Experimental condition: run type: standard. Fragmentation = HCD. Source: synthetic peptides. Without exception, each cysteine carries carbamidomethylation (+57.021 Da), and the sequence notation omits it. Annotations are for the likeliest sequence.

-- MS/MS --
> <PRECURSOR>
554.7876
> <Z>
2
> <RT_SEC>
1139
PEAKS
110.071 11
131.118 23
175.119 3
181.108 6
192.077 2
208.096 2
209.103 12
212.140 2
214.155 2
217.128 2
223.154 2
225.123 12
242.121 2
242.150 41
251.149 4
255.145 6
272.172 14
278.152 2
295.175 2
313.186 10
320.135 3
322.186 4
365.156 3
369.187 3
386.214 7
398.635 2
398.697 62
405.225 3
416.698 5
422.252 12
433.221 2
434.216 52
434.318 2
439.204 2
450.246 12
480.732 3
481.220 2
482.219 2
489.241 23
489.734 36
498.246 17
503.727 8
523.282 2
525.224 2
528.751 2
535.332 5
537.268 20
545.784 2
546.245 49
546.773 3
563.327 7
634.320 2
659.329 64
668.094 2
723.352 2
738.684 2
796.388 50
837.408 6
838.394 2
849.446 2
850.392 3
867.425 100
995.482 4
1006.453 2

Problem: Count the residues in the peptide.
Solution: 9 residues in total.

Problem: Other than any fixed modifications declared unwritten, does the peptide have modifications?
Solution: The answer is no.

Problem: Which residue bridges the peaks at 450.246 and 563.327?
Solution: The step is 113.081; leucine or isoleucine (L/I) has residue mass 113.084 and matches it.

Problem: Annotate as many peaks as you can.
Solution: y1 at 175.119, y2 at 272.172, y3 at 386.214, y4 at 546.245, y5 at 659.329, y6 at 796.388, y6²⁺ at 398.697, y7 at 867.425, y7²⁺ at 434.216, y8 at 995.482, y8²⁺ at 498.246, b2 at 242.150, b3 at 313.186, b4 at 450.246, b5 at 563.327, b7 at 837.408, y2-NH3 at 255.145, y3-NH3 at 369.187, y7-NH3 at 850.392, y8-NH3²⁺ at 489.734, b2-NH3 at 225.123, b3-H2O at 295.175, b4-NH3 at 433.221, a2 at 214.155, a4 at 422.252, a5 at 535.332, prec-H2O²⁺ at 545.784, int AH-CO at 181.108, int AH at 209.103, int HL-CO at 223.154, int HL at 251.149, int AHL at 322.186, int AHLC at 482.219, int HLCN at 525.224, Imm-H at 110.071

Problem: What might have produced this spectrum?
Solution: LQAHLCNPR
Certainty: 99%

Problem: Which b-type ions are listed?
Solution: b2, b3, b4, b5 and b7.